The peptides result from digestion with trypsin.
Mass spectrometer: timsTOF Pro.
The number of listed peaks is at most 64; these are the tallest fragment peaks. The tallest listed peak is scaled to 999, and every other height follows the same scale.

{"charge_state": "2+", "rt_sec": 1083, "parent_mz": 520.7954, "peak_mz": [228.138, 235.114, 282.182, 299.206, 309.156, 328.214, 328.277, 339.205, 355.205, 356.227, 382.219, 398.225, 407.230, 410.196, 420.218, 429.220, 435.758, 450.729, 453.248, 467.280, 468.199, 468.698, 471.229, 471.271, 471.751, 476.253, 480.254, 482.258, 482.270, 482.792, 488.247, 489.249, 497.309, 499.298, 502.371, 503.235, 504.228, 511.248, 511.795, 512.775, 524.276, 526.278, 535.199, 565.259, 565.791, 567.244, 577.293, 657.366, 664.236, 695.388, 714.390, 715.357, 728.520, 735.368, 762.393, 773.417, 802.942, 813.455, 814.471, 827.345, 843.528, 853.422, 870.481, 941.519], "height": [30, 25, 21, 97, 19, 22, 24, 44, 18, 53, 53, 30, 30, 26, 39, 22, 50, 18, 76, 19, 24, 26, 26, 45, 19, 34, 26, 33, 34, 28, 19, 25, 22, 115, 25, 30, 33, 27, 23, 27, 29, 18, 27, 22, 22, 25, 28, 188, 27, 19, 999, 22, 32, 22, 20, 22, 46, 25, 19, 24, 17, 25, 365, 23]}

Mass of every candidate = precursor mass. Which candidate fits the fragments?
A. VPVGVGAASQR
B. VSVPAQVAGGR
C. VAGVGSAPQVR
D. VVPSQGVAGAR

C fits best.

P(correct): 99%
Peak labels: 228.138: b3, 398.225: y8-H2O^2+, 407.230: y8^2+, 453.248: b6-H2O, 471.271: y10^2+, 482.270: y4-NH3, 499.298: y4, 511.795: p-H2O^2+, 524.276: b7-H2O, 657.366: y6, 714.390: y7, 813.455: y8, 870.481: y9, 941.519: y10